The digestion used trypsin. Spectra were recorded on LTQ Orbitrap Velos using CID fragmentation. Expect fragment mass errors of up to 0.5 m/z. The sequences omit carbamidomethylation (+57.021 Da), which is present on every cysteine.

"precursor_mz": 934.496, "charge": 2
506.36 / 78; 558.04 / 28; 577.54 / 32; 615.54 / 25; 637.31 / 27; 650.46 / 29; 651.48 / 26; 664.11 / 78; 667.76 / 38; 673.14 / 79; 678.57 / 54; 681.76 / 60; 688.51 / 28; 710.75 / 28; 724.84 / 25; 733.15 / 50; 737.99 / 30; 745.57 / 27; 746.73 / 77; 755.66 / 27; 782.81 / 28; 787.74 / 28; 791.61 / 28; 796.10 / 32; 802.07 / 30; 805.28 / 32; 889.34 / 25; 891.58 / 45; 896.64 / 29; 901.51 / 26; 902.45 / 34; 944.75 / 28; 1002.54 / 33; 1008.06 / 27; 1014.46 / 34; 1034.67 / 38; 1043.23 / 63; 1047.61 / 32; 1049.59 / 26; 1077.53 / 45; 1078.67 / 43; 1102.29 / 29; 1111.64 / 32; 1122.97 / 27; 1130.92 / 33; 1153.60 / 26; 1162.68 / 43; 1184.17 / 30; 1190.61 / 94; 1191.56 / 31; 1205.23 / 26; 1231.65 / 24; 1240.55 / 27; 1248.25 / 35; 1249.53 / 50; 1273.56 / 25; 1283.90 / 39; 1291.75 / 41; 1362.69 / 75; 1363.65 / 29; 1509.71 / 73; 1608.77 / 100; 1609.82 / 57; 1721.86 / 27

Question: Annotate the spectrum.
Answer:
y4+ 506.36
y5+ +A 577.54
y6+ +T 678.57
y7+ +L 791.61
y9+ +TW 1078.67
y11+ +GN 1249.53
y13++ +NQ 746.73
b8+ 891.58
b9+ +W 1077.53
b10+ +L 1190.61
b11+ +T 1291.75
b12+ +A 1362.69
b13+ +F 1509.71
b13++ 755.66
b14+ +V 1608.77
b15+ +L 1721.86
y11-H2O+ 1231.65
b11-H2O+ 1273.56
b10+ 13C 1191.56
b12+ 13C 1363.65
b14+ 13C 1609.82

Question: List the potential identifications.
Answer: YGRNQGNTWLTAFVLK (prob. 99%)

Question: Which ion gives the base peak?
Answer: m/z: 1608.77 | Ion: b14+ | Description: the first 14 residues (YGRNQGNTWLTAFV), charge 1+

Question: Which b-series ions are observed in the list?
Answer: b8, b9, b10, b11, b12, b13, b14 and b15.